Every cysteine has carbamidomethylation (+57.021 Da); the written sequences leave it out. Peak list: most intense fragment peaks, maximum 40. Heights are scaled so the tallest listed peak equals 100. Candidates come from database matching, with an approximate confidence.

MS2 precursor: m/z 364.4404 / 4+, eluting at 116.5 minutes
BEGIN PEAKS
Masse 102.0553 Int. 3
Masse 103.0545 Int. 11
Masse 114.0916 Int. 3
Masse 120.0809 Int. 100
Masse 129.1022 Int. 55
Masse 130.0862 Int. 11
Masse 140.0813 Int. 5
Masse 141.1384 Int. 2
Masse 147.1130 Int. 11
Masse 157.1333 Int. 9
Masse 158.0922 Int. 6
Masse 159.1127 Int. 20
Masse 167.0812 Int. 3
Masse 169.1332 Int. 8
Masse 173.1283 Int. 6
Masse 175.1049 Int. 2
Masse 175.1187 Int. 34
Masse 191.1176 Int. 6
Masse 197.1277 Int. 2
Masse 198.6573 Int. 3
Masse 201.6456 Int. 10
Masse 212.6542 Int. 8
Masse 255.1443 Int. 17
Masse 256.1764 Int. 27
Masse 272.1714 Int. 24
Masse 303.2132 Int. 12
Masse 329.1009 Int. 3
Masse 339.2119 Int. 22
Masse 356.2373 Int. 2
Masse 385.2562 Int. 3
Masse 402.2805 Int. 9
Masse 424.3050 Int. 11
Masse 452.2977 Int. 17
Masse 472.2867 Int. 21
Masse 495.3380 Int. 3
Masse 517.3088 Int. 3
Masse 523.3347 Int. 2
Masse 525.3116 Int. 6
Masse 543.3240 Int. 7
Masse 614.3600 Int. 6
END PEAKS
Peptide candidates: {"FALKVDS(ph)PDVKR": "probable"}
Modified residues: phosphorylation on S7; Monoisotopic mass: 1453.7330 Da; Error: -0.4 ppm; Matched intensity: 37%; Cleavages seen: 5 of 11; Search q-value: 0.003; Species: Homo sapiens; Precursor neutral mass: 1453.732 Da
Peak assignments: 120.08 = immonium F | 158.09 = y1-NH3 | 175.12 = y1 | 191.12 = a2 | 201.65 = y3++ | 303.21 = y2 | 385.26 = y3-NH3 | 402.28 = y3 | 517.31 = y4 | 614.36 = y5

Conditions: The sample is from Homo sapiens. Conditions of this sample: health: multiple myeloma; strain: MM.1S; extract: phosphopeptide enrichment (Fe3+-IMAC). Protease for the digest: trypsin. The measurements used Q Exactive Plus as the mass spectrometer and HCD for fragmentation.